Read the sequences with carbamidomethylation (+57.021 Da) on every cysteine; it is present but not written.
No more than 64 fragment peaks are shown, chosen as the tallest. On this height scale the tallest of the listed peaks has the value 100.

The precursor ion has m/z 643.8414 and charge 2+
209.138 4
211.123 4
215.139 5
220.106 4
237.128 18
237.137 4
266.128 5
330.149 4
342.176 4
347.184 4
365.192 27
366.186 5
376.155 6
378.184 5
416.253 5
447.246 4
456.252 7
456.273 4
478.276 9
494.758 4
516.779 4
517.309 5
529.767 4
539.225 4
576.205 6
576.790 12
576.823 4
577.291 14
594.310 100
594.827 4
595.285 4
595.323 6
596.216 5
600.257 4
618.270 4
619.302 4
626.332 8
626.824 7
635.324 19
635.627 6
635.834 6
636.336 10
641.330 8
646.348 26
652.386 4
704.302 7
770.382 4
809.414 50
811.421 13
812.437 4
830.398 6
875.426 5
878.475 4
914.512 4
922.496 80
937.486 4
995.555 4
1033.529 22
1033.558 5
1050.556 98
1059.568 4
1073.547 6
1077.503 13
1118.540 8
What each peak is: 517.309 [y4], 646.348 [y5 +E], 809.414 [y6 +Y], 922.496 [y7 +L], 1050.556 [y8 +Q], 594.310 [y9²⁺ +H], 237.137 [b2 +VH], 365.192 [b3 +Q], 478.276 [b4 +L], 641.330 [b5 +Y], 770.382 [b6 +E], 1033.529 [y8-NH3], 516.779 [y8-H2O²⁺], 347.184 [b3-H2O], 209.138 [a2], 635.324 [prec-NH3²⁺], 215.139 [int(TI)]
Top hit: VHQLYETIQR (very high)
Chemical formula: C57H91N17O17; Intensity explained: 62%; Bonds covered: 6 of 9; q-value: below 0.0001; From protein: Dynactin subunit 2 (DCTN2, Q13561); Protein positions: 309-318; Organism: Homo sapiens; Measured neutral mass: 1285.668 Da

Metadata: Organism: Homo sapiens. Sample conditions: material: esophagogastric junction tissue. Digestion protease: trypsin. Mass spectrometer used: autoflex.